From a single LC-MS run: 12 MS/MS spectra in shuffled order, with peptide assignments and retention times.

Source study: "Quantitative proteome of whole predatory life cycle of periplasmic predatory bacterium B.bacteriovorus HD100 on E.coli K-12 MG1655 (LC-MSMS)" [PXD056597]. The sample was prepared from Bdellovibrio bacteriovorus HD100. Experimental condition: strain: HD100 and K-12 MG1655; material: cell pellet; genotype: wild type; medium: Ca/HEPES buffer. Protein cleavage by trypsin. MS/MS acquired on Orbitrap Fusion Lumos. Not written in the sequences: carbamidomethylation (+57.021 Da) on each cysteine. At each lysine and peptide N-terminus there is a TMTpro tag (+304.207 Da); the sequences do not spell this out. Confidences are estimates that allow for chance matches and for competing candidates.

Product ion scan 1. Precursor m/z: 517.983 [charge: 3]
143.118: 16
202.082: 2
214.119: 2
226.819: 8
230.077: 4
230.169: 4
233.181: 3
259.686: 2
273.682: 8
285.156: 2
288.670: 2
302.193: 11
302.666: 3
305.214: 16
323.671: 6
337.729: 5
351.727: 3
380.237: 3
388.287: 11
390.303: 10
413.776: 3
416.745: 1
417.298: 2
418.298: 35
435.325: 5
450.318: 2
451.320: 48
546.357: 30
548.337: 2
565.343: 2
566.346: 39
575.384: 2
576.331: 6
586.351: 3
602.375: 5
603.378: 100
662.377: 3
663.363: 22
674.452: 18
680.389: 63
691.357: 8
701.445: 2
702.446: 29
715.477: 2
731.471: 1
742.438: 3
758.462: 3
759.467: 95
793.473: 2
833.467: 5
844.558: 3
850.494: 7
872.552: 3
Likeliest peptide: LQGVGINDK, probability 0.99
Fragment annotation: 202.082 (int(ND-CO)), 214.119 (int(GVG)), 230.077 (int(ND)), 285.156 (int(QGV)), 305.214 (cleaved tag), 390.303 (a1), 416.745 (y5-H2O^2+), 418.298 (b1), 451.320 (y1), 546.357 (b2), 548.337 (y2-H2O), 566.346 (y2), 575.384 (a3), 586.351 (b3-NH3), 603.378 (b3), 662.377 (y3-H2O), 663.363 (y3-NH3), 674.452 (a4), 680.389 (y3), 702.446 (b4), 731.471 (a5), 742.438 (b5-NH3), 759.467 (b5), 793.473 (y4), 833.467 (y5-NH3), 844.558 (a6), 850.494 (y5), 872.552 (b6)
Recorded at 59.4 min

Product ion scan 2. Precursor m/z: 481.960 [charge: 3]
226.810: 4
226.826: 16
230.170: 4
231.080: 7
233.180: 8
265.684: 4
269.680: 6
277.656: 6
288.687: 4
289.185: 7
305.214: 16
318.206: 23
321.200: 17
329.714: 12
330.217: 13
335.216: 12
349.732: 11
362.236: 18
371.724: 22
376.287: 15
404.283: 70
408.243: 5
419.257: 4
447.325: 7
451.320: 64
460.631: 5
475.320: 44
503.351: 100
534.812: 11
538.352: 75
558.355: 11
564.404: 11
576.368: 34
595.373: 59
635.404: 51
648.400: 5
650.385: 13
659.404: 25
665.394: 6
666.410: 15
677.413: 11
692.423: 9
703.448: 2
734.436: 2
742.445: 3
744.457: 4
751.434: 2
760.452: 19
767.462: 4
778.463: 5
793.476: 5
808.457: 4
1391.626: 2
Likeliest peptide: GLTTTAGSK, probability 0.99
Fragment annotation: 269.680 (y2^2+), 289.185 (y3-H2O^2+), 305.214 (cleaved tag), 362.236 (b1), 447.325 (a2), 451.320 (y1), 475.320 (b2), 538.352 (y2), 558.355 (b3-H2O), 576.368 (b3), 595.373 (y3), 648.400 (y4-H2O), 659.404 (b4-H2O), 666.410 (y4), 677.413 (b4), 760.452 (b5-H2O), 767.462 (y5), 778.463 (b5)
Probably mixed in: VVM[Oxidation]TGPSK, charge 3, m/z 481.62; its peaks: 503.351 (b2), 635.404 (y3), 650.385 (b3), 692.423 (y4), 751.434 (b4), 793.476 (y5), 808.457 (b5)
Recorded at 44.8 min

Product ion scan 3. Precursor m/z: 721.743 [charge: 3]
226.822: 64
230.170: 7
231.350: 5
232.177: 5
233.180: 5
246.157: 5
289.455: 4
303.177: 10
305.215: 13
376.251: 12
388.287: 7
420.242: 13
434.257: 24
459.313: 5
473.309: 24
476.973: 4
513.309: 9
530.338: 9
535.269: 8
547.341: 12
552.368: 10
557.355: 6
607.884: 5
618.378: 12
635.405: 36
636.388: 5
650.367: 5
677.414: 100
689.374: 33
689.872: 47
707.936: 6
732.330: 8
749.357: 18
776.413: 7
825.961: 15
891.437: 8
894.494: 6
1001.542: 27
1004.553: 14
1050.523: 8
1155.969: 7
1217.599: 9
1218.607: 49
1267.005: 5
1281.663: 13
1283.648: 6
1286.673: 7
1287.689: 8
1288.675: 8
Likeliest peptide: AHKPATSLPYGEQR, probability 0.99
Fragment annotation: 303.177 (y2), 305.215 (cleaved tag), 376.251 (b1), 473.309 (b3^2+), 513.309 (b2), 557.355 (b5^2+), 607.884 (b6^2+), 707.936 (b8^2+), 732.330 (y6-NH3), 749.357 (y6), 825.961 (y12^2+), 894.494 (y13^2+), 1050.523 (y9), 1218.607 (y11)
Recorded at 42.6 min

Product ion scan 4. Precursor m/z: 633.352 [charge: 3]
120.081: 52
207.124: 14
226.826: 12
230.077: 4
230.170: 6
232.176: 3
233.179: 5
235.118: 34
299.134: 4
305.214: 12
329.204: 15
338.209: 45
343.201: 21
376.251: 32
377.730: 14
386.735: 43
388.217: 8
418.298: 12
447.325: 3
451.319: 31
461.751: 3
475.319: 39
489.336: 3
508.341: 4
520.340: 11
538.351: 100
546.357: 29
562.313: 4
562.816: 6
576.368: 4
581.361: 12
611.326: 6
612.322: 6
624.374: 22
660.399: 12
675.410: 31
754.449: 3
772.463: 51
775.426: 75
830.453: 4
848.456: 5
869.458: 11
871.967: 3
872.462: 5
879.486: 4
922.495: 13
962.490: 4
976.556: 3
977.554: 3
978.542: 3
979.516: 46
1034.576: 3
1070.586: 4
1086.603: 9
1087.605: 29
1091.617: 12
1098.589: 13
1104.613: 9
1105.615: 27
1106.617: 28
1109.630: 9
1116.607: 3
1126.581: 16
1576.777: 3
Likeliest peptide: AVANDFGFPHSK, probability 0.99
Fragment annotation: 120.081 (Imm-F), 207.124 (int(PH-CO)), 230.077 (int(ND)), 235.118 (int(PH)), 305.214 (cleaved tag), 329.204 (y3-H2O^2+), 338.209 (y3^2+), 376.251 (b1), 377.730 (y4-H2O^2+), 386.735 (y4^2+), 447.325 (a2), 451.319 (y1), 475.319 (b2), 520.340 (y2-H2O), 538.351 (y2), 546.357 (b3), 562.313 (y7^2+), 660.399 (b4), 675.410 (y3), 754.449 (y4-H2O), 772.463 (y4), 775.426 (b5), 922.495 (b6), 962.490 (b7-NH3), 976.556 (y6), 977.554 (y6 13C), 979.516 (b7), 1098.589 (a8), 1105.615 (y7-H2O), 1106.617 (y7-H2O 13C), 1126.581 (b8)
Recorded at 62.6 min

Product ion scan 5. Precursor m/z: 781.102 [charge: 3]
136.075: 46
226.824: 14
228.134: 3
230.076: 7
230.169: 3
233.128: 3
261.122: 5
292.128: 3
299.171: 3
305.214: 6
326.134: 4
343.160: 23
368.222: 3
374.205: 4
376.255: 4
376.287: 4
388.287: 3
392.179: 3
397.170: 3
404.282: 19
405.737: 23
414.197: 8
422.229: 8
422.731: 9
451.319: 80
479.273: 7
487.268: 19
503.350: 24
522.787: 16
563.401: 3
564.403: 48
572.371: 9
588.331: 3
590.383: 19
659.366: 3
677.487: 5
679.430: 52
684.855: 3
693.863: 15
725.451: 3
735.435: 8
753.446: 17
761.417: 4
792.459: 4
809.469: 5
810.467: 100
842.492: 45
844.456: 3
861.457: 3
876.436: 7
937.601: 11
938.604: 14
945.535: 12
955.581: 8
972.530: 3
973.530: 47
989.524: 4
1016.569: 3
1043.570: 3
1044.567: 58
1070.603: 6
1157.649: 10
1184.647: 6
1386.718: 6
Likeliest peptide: VVSYGYALNDLYDIK, probability 0.99
Fragment annotation: 136.075 (Imm-Y), 228.134 (int(LN)), 230.076 (int(ND)), 292.128 (int(GYA)), 299.171 (int(ALN)), 305.214 (cleaved tag), 343.160 (int(LND)), 376.287 (a1), 392.179 (int(DLY)), 404.282 (b1), 414.197 (int(ALND)), 451.319 (y1), 503.350 (b2), 564.403 (y2), 572.371 (b3-H2O), 590.383 (b3), 679.430 (y3), 725.451 (a4), 735.435 (b4-H2O), 753.446 (b4), 792.459 (b5-H2O), 810.467 (b5), 842.492 (y4), 945.535 (a6), 955.581 (y5), 973.530 (b6), 1016.569 (a7), 1044.567 (b7), 1070.603 (y6), 1157.649 (b8), 1184.647 (y7), 1386.718 (b10)
Recorded at 86.6 min

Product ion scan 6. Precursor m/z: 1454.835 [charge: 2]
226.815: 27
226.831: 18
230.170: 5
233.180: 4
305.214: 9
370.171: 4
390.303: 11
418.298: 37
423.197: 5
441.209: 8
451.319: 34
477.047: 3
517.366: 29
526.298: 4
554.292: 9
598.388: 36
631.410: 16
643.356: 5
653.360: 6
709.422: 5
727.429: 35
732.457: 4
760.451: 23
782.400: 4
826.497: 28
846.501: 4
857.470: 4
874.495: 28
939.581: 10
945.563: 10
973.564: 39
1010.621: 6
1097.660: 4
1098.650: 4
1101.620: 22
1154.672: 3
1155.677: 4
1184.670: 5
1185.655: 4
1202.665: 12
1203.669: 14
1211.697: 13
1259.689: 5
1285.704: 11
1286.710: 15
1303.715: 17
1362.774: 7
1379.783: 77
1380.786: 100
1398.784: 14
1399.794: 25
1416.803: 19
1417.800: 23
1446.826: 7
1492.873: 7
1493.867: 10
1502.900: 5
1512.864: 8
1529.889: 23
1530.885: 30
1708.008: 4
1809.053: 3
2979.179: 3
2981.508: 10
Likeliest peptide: LVNENVQTTLIPAGGSAIVEFK, probability 0.99
Fragment annotation: 305.214 (cleaved tag), 370.171 (int(PAGGS)), 390.303 (a1), 418.298 (b1), 441.209 (int(PAGGSA)), 451.319 (y1), 517.366 (b2), 598.388 (y2), 631.410 (b3), 709.422 (y3-H2O), 727.429 (y3), 732.457 (a4), 760.451 (b4), 826.497 (y4), 846.501 (a5), 857.470 (b5-NH3), 874.495 (b5), 939.581 (y5), 945.563 (a6), 973.564 (b6), 1010.621 (y6), 1097.660 (y7), 1101.620 (b7), 1154.672 (y8), 1155.677 (y8 13C), 1202.665 (b8), 1203.669 (b8 13C), 1211.697 (y9), 1285.704 (b9-H2O), 1286.710 (b9-H2O 13C), 1303.715 (b9), 1379.783 (y11), 1380.786 (y11 13C), 1398.784 (b10-H2O), 1416.803 (b10), 1417.800 (b10 13C), 1492.873 (y12), 1493.867 (y12 13C), 1512.864 (b11-NH3), 1529.889 (b11), 1530.885 (b11 13C)
Recorded at 86.4 min

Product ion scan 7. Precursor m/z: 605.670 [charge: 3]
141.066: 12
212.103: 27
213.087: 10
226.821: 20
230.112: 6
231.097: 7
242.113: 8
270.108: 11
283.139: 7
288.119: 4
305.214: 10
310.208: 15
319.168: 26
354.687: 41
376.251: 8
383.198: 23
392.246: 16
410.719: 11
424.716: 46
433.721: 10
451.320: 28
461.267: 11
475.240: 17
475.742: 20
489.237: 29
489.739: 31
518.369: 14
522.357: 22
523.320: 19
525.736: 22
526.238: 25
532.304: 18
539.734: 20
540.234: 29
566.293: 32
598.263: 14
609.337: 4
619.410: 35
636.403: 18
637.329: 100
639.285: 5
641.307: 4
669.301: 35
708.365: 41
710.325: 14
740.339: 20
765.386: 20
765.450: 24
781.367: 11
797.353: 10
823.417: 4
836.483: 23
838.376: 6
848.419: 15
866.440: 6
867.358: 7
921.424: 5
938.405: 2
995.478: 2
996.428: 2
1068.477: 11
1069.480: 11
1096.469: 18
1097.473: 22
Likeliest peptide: AFLEAMNDPAK, probability 0.99
Fragment annotation: 305.214 (cleaved tag), 310.208 (y3^2+), 376.251 (b1), 451.320 (y1), 522.357 (y2), 523.320 (b2), 619.410 (y3), 636.403 (b3), 765.450 (b4), 836.483 (b5)
Recorded at 75.3 min

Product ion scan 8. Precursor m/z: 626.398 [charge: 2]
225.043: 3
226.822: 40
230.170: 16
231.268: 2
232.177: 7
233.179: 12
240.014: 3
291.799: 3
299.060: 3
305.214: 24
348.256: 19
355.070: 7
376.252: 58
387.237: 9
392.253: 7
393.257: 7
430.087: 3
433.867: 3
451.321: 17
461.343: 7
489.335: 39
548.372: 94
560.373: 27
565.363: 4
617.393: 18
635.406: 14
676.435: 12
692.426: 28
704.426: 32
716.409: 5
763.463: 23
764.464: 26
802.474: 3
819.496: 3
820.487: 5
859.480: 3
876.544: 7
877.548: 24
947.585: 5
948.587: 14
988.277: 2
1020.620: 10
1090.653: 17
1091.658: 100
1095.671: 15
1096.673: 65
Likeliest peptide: ALAGSPK, probability 0.99
Fragment annotation: 305.214 (cleaved tag), 348.256 (a1), 376.252 (b1), 451.321 (y1), 461.343 (a2), 489.335 (b2), 548.372 (y2), 560.373 (b3), 617.393 (b4), 635.406 (y3), 676.435 (a5), 692.426 (y4), 704.426 (b5), 763.463 (y5), 876.544 (y6)
Recorded at 46.0 min

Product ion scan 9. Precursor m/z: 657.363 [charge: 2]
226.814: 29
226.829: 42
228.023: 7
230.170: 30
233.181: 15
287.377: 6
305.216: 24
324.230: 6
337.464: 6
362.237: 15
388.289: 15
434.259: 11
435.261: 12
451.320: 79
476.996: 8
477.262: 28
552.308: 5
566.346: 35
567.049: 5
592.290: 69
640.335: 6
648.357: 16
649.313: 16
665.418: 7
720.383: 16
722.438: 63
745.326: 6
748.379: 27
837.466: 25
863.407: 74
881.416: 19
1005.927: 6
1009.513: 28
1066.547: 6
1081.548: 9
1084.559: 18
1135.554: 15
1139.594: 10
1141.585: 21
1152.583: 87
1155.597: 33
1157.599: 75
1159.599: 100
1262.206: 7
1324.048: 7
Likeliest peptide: GDDGVDK, probability 0.99
Fragment annotation: 305.216 (cleaved tag), 362.237 (b1), 451.320 (y1), 477.262 (b2), 566.346 (y2), 592.290 (b3), 648.357 (parent-H2O^2+), 649.313 (b4), 665.418 (y3), 720.383 (a5), 722.438 (y4), 748.379 (b5), 837.466 (y5), 863.407 (b6)
Recorded at 37.1 min

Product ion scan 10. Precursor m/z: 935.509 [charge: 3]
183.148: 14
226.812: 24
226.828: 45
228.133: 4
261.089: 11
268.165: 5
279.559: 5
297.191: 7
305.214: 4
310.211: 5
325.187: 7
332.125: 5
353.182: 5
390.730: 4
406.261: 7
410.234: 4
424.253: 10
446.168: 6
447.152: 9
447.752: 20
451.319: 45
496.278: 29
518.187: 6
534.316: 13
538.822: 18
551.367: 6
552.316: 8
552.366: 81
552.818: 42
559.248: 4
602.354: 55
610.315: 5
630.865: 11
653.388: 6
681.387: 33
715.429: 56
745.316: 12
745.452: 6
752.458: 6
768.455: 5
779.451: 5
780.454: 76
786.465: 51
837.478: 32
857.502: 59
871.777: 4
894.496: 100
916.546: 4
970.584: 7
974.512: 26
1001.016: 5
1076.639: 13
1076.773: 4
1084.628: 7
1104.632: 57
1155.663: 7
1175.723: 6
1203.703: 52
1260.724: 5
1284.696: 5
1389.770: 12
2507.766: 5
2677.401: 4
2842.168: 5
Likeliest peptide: TQFVGGPIVGEMEANLAAYTK, probability 0.99
Fragment annotation: 228.133 (int(NL)), 261.089 (int(EM)), 268.165 (int(GPI)), 305.214 (cleaved tag), 310.211 (int(PIV)), 325.187 (int(GGPI)), 332.125 (int(MEA)), 406.261 (b1), 446.168 (int(MEAN)), 447.152 (int(GEME)), 451.319 (y1), 496.278 (int(PIVGE)), 534.316 (b2), 552.366 (y2), 653.388 (a3), 681.387 (b3), 715.429 (y3), 752.458 (a4), 768.455 (y4-H2O), 780.454 (b4), 786.465 (y4), 837.478 (b5), 857.502 (y5), 894.496 (b6), 970.584 (y6), 1076.639 (a8), 1084.628 (y7), 1104.632 (b8), 1155.663 (y8), 1203.703 (b9), 1260.724 (b10), 1389.770 (b11)
Recorded at 90.6 min

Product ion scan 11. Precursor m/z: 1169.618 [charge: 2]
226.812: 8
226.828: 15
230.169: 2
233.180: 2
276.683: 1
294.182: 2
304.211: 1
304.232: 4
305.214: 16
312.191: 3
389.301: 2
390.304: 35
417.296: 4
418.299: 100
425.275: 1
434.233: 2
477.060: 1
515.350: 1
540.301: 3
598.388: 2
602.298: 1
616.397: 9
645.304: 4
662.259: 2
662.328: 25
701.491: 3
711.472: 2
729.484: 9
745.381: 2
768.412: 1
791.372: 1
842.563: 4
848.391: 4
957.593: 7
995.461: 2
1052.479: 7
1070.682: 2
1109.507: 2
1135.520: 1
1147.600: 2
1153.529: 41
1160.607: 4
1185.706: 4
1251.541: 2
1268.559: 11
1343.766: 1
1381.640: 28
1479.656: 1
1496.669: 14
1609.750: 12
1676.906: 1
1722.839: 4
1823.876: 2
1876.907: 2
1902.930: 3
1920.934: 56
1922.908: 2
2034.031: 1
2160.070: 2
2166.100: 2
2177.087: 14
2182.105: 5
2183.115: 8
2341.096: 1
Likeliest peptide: LPTIIDIDTGFGEPMSATR, probability 0.99
Fragment annotation: 294.182 (int(PTI-H2O)), 305.214 (cleaved tag), 312.191 (int(PTI)), 390.304 (a1), 418.299 (b1), 425.275 (int(PTII)), 434.233 (y4), 515.350 (b2), 540.301 (int(PTIID)), 598.388 (b3-H2O), 616.397 (b3), 645.304 (y6-NH3), 662.328 (y6), 701.491 (a4), 711.472 (b4-H2O), 729.484 (b4), 791.372 (y7), 842.563 (b5), 848.391 (y8), 957.593 (b6), 995.461 (y9), 1052.479 (y10), 1070.682 (b7), 1135.520 (y11-H2O), 1153.529 (y11), 1160.607 (parent-H2O^2+), 1185.706 (b8), 1251.541 (y12-NH3), 1268.559 (y12), 1343.766 (b10), 1381.640 (y13), 1496.669 (y14), 1609.750 (y15), 1676.906 (b13), 1722.839 (y16), 1823.876 (y17), 1902.930 (y18-H2O), 1920.934 (y18)
Recorded at 89.2 min

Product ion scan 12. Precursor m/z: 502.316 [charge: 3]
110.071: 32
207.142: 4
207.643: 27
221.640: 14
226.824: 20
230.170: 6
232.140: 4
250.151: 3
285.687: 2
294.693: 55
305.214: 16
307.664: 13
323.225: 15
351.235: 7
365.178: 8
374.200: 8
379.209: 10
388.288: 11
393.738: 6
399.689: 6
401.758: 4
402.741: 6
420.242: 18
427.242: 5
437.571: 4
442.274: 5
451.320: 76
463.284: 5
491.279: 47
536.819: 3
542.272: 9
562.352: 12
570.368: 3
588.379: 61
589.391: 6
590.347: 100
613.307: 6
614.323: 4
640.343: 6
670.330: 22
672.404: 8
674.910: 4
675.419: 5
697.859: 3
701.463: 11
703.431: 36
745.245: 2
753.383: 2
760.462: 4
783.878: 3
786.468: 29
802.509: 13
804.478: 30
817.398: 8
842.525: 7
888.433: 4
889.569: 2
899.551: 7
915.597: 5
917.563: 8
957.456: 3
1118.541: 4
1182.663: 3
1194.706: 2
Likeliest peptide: DAVITLHK, probability 0.99
Fragment annotation: 110.071 (Imm-H), 294.693 (y2^2+), 305.214 (cleaved tag), 351.235 (y3^2+), 401.758 (y4^2+), 420.242 (b1), 451.320 (y1), 463.284 (a2), 491.279 (b2), 562.352 (a3), 570.368 (y2-H2O), 588.379 (y2), 590.347 (b3), 701.463 (y3), 703.431 (b4), 786.468 (b5-H2O), 802.509 (y4), 804.478 (b5), 889.569 (a6), 899.551 (b6-H2O), 915.597 (y5), 917.563 (b6)
Recorded at 57.1 min